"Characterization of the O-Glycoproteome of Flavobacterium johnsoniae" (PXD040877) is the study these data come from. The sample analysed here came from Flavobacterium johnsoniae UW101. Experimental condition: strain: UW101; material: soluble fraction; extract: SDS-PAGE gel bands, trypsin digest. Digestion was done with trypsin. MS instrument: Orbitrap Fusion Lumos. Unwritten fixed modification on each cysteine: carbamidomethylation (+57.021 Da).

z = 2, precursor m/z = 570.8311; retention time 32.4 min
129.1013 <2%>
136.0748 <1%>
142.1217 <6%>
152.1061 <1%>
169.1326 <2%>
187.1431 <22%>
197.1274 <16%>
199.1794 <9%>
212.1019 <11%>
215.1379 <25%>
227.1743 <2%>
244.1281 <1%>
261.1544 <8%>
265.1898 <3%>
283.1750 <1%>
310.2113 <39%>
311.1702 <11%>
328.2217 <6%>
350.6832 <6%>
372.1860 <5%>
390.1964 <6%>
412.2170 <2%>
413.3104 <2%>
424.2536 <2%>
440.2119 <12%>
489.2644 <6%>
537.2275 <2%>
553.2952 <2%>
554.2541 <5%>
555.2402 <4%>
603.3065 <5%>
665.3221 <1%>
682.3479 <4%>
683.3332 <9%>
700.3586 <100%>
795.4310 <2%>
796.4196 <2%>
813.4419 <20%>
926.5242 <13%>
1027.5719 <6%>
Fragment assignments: 261.1544 (y2) | 390.1964 (y3) | 489.2644 (y4) | 603.3065 (y5) | 700.3586 (y6) | 350.6832 (y6^2+) | 813.4419 (y7) | 926.5242 (y8) | 1027.5719 (y9) | 215.1379 (b2) | 328.2217 (b3) | 129.1013 (y1-H2O) | 244.1281 (y2-NH3) | 372.1860 (y3-H2O) | 682.3479 (y6-H2O) | 683.3332 (y6-NH3) | 795.4310 (y7-H2O) | 796.4196 (y7-NH3) | 197.1274 (b2-H2O) | 310.2113 (b3-H2O) | 187.1431 (a2) | 199.1794 (internal-II-CO) | 212.1019 (internal-PN) | 227.1743 (internal-II) | 311.1702 (internal-PNV) | 424.2536 (internal-IPNV) | 440.2119 (internal-PNVE) | 554.2541 (internal-PNVEN)
Putative peptide: ITIIPNVENK
Certainty: firm
Intensity explained: 93% | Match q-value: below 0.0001 | Protein: Transcription-repair-coupling factor (mfd, A5FKM8) | Organism: Flavobacterium johnsoniae | Measured neutral mass: 1139.648 Da